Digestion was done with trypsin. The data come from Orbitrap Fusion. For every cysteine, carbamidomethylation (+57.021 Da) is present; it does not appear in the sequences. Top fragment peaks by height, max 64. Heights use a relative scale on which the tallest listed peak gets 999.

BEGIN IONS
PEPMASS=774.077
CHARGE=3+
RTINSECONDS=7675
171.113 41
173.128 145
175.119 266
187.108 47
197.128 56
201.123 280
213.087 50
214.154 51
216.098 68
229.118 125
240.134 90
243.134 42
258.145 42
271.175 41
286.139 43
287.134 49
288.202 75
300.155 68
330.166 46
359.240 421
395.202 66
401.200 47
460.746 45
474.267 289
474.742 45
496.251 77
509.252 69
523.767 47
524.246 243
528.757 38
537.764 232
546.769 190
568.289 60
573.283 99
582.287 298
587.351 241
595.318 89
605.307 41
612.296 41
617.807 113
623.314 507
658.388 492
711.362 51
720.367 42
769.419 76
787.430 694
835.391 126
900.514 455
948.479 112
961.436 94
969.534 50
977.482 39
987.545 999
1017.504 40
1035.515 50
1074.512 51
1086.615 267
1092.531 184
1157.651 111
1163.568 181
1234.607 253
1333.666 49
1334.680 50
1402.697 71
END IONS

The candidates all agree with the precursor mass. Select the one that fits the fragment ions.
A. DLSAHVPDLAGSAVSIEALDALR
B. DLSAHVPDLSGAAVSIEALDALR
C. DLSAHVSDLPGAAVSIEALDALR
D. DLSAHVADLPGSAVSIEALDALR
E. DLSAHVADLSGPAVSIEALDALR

B, i.e. DLSAHVPDLSGAAVSIEALDALR.

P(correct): 0.99
Annotated peaks:
int AV: 171.11
y1: 175.12
int VS: 187.11
int VP: 197.13
a2: 201.12
int PD: 213.09
int SGA: 216.10
b2: 229.12
int LSG-H2O: 240.13
int IE: 243.13
int LSG: 258.15
y2-NH3: 271.18
int SGAA: 287.13
y2: 288.20
int ALD: 300.16
int SIE: 330.17
y3: 359.24
int SAHV: 395.20
int SIEA: 401.20
y4: 474.27
b9^2+: 474.74
a5: 496.25
b10-H2O^2+: 509.25
b5: 524.25
b11-H2O^2+: 537.76
b11^2+: 546.77
b12-H2O^2+: 573.28
b12^2+: 582.29
y5: 587.35
a6: 595.32
b6-H2O: 605.31
b13^2+: 617.81
b6: 623.31
y6: 658.39
b7: 720.37
y7-H2O: 769.42
y7: 787.43
b8: 835.39
y8: 900.51
b9: 948.48
y9-H2O: 969.53
y9: 987.55
b10-H2O: 1017.50
b10: 1035.52
b11-H2O: 1074.51
y10: 1086.62
b11: 1092.53
y11: 1157.65
b12: 1163.57
b13: 1234.61
b14: 1333.67
b14 M+1: 1334.68
b15-H2O: 1402.70